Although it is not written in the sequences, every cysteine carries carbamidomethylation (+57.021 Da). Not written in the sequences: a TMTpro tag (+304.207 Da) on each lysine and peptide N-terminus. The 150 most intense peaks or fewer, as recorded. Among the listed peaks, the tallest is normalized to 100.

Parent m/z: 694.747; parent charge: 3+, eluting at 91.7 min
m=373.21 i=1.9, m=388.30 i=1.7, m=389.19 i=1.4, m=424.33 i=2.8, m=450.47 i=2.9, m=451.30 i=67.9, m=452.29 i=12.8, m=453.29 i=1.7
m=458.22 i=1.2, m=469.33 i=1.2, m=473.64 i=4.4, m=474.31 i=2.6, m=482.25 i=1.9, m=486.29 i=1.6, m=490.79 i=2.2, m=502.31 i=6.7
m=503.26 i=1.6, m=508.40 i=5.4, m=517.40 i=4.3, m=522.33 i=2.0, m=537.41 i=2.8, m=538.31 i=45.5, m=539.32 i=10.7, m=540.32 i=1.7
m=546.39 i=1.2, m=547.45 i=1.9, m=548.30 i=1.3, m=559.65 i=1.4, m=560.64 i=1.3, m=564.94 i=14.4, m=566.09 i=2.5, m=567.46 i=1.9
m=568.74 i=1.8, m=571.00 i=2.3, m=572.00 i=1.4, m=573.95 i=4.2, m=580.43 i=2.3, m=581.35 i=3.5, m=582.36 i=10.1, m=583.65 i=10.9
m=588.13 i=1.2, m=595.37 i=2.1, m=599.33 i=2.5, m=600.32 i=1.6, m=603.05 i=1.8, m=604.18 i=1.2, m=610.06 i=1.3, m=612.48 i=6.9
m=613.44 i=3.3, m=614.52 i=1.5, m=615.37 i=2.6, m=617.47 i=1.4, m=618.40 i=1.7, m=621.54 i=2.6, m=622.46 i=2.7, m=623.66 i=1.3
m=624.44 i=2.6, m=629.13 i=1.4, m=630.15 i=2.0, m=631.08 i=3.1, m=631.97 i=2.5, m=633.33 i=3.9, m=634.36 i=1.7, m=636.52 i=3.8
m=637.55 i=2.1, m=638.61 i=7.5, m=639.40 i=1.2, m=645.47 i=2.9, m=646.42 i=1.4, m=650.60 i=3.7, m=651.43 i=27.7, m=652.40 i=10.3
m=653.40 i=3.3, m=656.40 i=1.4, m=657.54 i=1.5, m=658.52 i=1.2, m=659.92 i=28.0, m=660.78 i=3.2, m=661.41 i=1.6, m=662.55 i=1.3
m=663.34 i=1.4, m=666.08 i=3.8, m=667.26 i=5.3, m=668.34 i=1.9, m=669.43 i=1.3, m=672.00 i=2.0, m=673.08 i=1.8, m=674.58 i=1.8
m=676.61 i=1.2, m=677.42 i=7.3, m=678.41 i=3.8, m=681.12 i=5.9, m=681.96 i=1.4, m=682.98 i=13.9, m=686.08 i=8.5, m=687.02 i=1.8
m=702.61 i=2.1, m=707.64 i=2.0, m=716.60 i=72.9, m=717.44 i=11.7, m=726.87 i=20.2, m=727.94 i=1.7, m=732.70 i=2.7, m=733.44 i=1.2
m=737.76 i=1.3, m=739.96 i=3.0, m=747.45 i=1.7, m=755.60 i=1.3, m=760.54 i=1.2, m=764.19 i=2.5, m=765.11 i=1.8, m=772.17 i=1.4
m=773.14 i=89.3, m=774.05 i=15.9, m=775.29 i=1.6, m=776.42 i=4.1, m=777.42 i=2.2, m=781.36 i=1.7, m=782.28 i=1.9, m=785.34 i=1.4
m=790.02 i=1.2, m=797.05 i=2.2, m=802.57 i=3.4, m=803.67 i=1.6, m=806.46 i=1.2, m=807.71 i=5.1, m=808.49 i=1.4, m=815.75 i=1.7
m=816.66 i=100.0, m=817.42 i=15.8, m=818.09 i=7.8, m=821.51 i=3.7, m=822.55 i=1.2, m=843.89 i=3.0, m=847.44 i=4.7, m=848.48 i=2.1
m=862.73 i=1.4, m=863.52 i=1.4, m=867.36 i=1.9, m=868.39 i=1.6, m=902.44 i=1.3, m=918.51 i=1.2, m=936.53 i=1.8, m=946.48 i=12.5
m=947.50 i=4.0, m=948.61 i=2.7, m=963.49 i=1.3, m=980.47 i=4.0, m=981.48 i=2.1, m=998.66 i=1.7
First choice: ALESAAVSLDGILSK 0.99
PTMs: only the fixed ones
Calculated mass: 2081.2229 Da
Matched intensity: 56%
Bonds covered: 8 of 14
Organism: Homo sapiens
Residues whose order the peaks leave open: A1-A5, S8-D10
Explained peaks: y1 451.30, y1+i 452.29, y2 538.31, y2+i 539.32, b9-18^2 564.94, y3 651.43, y3+i 652.40, b11^2 659.92, b12^2 716.60, b13^2 773.14, b5 776.42, b5+i 777.42, b14^2 816.66, y5 821.51, y5+i 822.55, b6 847.44, b6+i 848.48, b7 946.48, b7+i 947.50

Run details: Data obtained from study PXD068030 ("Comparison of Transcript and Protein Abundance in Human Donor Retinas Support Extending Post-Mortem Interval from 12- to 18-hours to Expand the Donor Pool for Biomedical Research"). Organism: Homo sapiens. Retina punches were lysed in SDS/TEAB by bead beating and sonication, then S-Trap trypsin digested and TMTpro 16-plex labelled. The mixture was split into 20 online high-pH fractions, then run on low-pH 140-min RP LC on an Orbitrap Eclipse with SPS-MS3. Recorded for this sample: material: retina (macular punch inferior to fovea); mixed in multiplex: post-mortem interval 12 h and 18 h, 7 donors; fraction: high pH fraction 31% acetonitrile. Cleaved with trypsin. Acquisition: CID on Orbitrap Eclipse. MS2 resolution: low (0.5 m/z tolerance).